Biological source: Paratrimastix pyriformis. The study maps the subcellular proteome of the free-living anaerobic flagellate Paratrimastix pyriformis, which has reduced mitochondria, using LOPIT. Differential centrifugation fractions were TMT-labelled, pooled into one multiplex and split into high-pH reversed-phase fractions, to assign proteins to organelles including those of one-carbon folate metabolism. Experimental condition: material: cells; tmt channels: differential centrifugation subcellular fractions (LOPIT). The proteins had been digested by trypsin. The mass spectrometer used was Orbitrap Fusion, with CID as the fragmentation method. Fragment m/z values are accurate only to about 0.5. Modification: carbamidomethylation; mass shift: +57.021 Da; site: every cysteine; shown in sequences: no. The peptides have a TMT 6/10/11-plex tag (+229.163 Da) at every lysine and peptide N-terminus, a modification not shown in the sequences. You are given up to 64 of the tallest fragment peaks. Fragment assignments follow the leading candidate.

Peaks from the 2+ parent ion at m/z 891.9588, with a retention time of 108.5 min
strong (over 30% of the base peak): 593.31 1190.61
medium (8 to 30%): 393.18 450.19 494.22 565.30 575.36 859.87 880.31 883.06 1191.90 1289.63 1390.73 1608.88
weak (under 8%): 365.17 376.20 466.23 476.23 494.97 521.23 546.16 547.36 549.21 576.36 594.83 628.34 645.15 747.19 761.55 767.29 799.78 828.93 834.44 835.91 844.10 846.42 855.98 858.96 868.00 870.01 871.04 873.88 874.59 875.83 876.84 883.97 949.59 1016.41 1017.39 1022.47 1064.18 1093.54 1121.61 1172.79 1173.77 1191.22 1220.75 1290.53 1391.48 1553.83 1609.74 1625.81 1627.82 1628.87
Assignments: y6 at 761.55; y8 +GM at 949.59; y10++ +GS at 547.36; y11 +P at 1190.61; y12 +V at 1289.63; y13 +T at 1390.73; b1 +Y at 393.18; b2 +T at 494.22; b3 +V at 593.31; b6 +PGS at 834.44; b8 +GM at 1022.47; b9 +V at 1121.61; b10 +V at 1220.75; b13 +CLD at 1608.88; y4-NH3 at 546.16; b2-H2O at 476.23; b3-H2O at 575.36; a1 at 365.17; a2 at 466.23; a3 at 565.30; p-H2O++ at 883.06; b3-H2O 13C at 576.36; y12 13C at 1290.53; b13 13C at 1609.74
Best match: YTVPGSGMVVCLDR (very strong)
Precursor mass error: +1.3 ppm; Explained intensity: 65%; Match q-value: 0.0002; Source protein: CSD domain-containing protein (PAPYR_2055, A0ABQ8UVT6); Residues: 442-455; Taxon: Paratrimastix pyriformis; Measured neutral mass: 1781.903 Da